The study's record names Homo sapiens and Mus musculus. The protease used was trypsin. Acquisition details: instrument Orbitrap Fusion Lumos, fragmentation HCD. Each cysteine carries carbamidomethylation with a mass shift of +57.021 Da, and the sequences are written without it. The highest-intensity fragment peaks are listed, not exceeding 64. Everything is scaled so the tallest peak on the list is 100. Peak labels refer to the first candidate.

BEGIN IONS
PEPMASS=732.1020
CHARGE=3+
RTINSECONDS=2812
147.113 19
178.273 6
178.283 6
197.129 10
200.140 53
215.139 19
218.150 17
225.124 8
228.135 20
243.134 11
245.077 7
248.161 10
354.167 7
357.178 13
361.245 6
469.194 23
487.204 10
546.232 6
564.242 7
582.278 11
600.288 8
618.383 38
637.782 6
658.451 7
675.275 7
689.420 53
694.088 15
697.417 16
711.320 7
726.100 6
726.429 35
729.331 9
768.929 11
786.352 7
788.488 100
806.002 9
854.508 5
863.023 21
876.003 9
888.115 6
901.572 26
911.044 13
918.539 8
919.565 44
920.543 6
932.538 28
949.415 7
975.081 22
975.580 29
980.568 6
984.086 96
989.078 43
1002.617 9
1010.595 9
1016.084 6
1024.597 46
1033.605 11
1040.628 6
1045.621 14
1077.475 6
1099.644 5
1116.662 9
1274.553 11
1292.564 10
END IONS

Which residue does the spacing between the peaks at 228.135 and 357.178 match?
Subtraction gives 129.043, which matches the residue mass of glutamate (E) (129.043).

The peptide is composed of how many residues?
Residues: 19.

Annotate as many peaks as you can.
y17 2+ (984.086), a2 (200.140), b18 2+ (1024.597), y16 2+ (919.565), b17 2+ (989.078), parent-NH3 3+ (726.429), y17-NH3 2+ (975.580), b16 2+ (932.538), y17-H2O 2+ (975.081), y15 2+ (863.023), b2 (228.135), int. LT (215.139), y1 (147.113), y2 (218.150), y18 3+ (694.088), b3 (357.178), y16-NH3 2+ (911.044), b13 2+ (768.929), int. LE (243.134), int. LT-H2O (197.129), b15 2+ (876.003), y14 2+ (806.002), int. LE-H2O (225.124), y6 (658.451), y18 2+ (1040.628), parent-H2O 3+ (726.100), b18-NH3 2+ (1016.084), y15-NH3 2+ (854.508)

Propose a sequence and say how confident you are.
- NLELNGLILRERDLTILAK, probability 99%